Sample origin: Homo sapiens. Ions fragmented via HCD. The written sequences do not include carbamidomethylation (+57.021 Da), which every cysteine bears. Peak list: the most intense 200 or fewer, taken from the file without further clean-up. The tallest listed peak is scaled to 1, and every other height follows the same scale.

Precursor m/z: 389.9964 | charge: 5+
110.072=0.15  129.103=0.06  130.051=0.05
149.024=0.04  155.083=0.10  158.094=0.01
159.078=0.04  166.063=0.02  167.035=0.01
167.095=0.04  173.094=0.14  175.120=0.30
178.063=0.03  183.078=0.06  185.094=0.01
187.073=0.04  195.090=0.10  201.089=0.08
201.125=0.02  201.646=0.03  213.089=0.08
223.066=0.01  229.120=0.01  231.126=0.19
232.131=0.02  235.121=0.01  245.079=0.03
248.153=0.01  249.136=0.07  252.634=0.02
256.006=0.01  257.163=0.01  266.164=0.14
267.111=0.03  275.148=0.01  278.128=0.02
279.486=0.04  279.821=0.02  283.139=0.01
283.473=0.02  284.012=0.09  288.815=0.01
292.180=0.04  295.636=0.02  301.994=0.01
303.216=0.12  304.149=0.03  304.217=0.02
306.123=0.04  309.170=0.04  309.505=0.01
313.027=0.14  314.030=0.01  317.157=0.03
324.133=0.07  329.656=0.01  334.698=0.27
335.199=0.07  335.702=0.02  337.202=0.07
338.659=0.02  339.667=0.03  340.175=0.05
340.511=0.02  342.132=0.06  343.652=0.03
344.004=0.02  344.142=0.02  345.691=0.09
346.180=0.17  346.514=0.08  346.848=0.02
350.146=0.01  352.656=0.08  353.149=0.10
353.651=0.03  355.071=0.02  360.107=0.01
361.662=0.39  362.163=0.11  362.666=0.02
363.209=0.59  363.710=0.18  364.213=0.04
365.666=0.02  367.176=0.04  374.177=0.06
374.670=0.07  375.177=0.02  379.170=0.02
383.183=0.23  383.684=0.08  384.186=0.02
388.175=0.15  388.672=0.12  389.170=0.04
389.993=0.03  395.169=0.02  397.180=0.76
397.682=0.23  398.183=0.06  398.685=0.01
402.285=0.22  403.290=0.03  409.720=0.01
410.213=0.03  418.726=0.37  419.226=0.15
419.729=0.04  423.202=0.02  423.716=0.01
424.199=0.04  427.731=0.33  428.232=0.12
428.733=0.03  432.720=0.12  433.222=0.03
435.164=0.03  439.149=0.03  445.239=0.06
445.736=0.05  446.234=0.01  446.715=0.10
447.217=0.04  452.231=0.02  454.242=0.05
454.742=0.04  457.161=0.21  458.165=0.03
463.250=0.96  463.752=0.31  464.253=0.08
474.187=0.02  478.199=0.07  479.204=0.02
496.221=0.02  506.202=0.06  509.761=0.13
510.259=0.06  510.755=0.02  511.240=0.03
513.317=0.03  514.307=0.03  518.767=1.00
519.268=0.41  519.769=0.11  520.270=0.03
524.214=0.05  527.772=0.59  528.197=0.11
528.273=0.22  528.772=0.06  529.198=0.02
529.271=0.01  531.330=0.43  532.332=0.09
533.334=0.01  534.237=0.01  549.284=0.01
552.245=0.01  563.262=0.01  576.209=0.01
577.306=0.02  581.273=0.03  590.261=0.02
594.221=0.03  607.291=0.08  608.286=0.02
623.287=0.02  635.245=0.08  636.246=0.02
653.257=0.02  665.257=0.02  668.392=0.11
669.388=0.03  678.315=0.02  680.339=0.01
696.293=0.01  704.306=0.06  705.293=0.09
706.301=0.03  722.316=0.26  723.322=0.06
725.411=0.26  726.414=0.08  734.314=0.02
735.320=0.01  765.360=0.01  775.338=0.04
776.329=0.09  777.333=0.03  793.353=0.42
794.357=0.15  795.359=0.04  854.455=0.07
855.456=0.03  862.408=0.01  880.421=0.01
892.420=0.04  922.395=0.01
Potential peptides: {"KHPDEDAVEAEGHEVKR": "99%"}
Modifications: none
Precursor mass error: +8.5 ppm
Share of listed intensity explained: 78%
Source protein: Serine/threonine-protein phosphatase 4 regulatory subunit 2 (PPP4R2, Q9NY27)
Observed mass: 1944.946 Da
Fragment ions: 175.120 y1 | 303.216 y2 | 402.285 y3 | 201.646 y3^2 | 531.330 y4 | 668.392 y5 | 334.698 y5^2 | 725.411 y6 | 363.209 y6^2 | 854.455 y7 | 427.731 y7^2 | 463.250 y8^2 | 309.170 y8^3 | 527.772 y9^2 | 577.306 y10^2 | 266.164 b2 | 607.291 b5 | 304.149 b5^2 | 722.316 b6 | 361.662 b6^2 | 793.353 b7 | 397.180 b7^2 | 892.420 b8 | 446.715 b8^2 | 511.240 b9^2 | 158.094 y1-17 | 513.317 y4-18 | 514.307 y4-17 | 257.163 y4-18^2 | 418.726 y7-18^2 | 454.242 y8-18^2 | 518.767 y9-18^2 | 248.153 b2-18 | 249.136 b2-17 | 590.261 b5-17 | 295.636 b5-17^2 | 704.306 b6-18 | 705.293 b6-17 | 352.656 b6-18^2 | 353.149 b6-17^2 | 775.338 b7-18 | 776.329 b7-17 | 388.175 b7-18^2 | 765.360 a7 | 389.993 p^5 | 159.078 int. DA-28 | 167.095 int. GH-28 | 173.094 int. EA-28 | 183.078 int. EA-18 | 185.094 int. PD-28 | 187.073 int. DA | 195.090 int. GH | 201.089 int. EA | 201.125 int. VE-28 | 213.089 int. PD | 229.120 int. VE | 235.121 int. HP | 245.079 int. DE | 267.111 int. HE | 306.123 int. EGH-18 | 324.133 int. EGH | 342.132 int. PDE | 350.146 int. HPD | 360.107 int. DED | 395.169 int. AEGH | 423.202 int. GHEV | 457.161 int. PDED | 528.197 int. PDEDA | 110.072 imm. H | 304.217 y2 iso1 | 309.505 y8^3 iso1 | 335.199 y5^2 iso1 | 335.702 y5^2 iso2 | 353.651 b6-17^2 iso1 | 362.163 b6^2 iso1 | 362.666 b6^2 iso2 | 363.710 y6^2 iso1 | 364.213 y6^2 iso2 | 397.682 b7^2 iso1 | 398.183 b7^2 iso2 | 398.685 b7^2 iso3 | 403.290 y3 iso1 | 419.226 y7-18^2 iso1 | 419.729 y7-18^2 iso2 | 428.232 y7^2 iso1 | 428.733 y7^2 iso2 | 447.217 b8^2 iso1 | 454.742 y8-18^2 iso1 | 458.165 int. PDED iso1 | 463.752 y8^2 iso1 | 464.253 y8^2 iso2 | 519.268 y9-18^2 iso1 | 519.769 y9-18^2 iso2 | 520.270 y9-18^2 iso3 | 528.273 y9^2 iso1 | 528.772 y9^2 iso2 | 529.198 int. PDEDA iso1 | 529.271 y9^2 iso3 | 532.332 y4 iso1 | 533.334 y4 iso2 | 706.301 b6-17 iso1 | 723.322 b6 iso1 | 726.414 y6 iso1 | 777.333 b7-17 iso1 | 794.357 b7 iso1 | 795.359 b7 iso2 | 855.456 y7 iso1